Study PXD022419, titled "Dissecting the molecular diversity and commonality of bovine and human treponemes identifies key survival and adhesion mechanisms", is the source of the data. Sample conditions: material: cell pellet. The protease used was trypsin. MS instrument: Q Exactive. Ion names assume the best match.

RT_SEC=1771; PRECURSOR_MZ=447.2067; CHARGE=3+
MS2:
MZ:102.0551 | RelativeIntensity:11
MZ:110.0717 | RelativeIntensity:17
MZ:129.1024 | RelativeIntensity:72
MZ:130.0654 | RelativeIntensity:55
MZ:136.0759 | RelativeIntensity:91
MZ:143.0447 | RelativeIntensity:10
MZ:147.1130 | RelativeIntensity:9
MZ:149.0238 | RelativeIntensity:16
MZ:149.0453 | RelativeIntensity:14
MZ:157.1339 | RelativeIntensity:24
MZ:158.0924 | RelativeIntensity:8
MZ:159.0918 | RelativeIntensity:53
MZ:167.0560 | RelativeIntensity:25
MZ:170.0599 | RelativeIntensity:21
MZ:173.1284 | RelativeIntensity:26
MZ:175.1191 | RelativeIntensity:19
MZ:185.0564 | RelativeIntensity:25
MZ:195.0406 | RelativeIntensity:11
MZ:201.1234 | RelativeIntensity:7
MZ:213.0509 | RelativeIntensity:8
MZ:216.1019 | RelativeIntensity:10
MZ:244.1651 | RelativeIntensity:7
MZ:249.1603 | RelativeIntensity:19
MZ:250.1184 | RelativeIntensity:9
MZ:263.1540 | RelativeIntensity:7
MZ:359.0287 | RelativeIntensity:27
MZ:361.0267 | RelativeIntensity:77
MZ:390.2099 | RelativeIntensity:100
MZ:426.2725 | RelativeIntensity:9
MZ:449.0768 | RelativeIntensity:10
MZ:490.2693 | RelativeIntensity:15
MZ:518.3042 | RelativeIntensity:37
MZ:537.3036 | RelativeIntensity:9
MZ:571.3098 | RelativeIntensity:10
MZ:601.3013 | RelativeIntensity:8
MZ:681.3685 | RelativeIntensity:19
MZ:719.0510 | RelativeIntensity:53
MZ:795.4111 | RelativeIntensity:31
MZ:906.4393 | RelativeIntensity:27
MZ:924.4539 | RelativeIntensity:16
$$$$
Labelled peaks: 175.1191 [y1 +R]; 390.2099 [y4 +GGT]; 518.3042 [y5 +K]; 681.3685 [y6 +Y]; 795.4111 [y7 +N]; 924.4539 [y8 +E]; 158.0924 [y1-NH3]; 906.4393 [y8-H2O]; 213.0509 [b2-NH3]; 102.0551 [Imm-E]; 136.0759 [Imm-Y]; 159.0918 [Imm-W]
Likeliest peptide: DNWENYKGGTR - 99%
PTMs: none | Calculated mass: 1338.5953 Da | Precursor mass error: +2.2 ppm | Explained intensity: 41% | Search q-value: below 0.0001